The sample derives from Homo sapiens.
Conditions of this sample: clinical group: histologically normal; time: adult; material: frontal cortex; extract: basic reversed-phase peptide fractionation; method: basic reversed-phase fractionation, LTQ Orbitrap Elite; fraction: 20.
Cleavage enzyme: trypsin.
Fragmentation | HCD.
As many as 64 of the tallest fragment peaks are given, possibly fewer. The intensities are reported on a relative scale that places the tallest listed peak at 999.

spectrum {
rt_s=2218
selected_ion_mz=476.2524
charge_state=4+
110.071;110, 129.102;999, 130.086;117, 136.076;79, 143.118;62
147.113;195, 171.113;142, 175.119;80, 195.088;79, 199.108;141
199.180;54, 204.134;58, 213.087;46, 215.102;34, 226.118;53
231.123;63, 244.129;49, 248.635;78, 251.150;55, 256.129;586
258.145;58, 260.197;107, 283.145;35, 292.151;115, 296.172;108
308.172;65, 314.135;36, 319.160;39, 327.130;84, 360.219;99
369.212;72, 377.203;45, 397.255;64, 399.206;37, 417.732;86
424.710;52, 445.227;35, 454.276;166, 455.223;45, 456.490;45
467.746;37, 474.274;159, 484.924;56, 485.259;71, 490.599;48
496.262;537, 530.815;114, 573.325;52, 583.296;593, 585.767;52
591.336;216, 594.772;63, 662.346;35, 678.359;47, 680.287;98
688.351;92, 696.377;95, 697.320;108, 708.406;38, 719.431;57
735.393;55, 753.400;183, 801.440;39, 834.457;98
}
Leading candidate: (ac)-DVKPDNMLLDKHGHLK [0.98]
Modifications: acetylation on the N-terminus
Elemental formula: C83H136N24O25S
Intensity explained: 39%
Precursor neutral mass: 1900.980 Da
Order taken from the database: D1-M7
Assigned peaks: {"110.071": "H immonium", "129.102": "y1-H2O+", "130.086": "y1-NH3+", "147.113": "y1+", "260.197": "y2+", "296.172": "y5++", "308.172": "internal-GHL", "327.130": "internal-PDN", "360.219": "y6++", "397.255": "y3+", "417.732": "y7++", "445.227": "internal-HGHL", "454.276": "y4+", "455.223": "internal-KPDN", "474.274": "y8++", "530.815": "y9++", "591.336": "y5+", "719.431": "y6+", "834.457": "y7+"}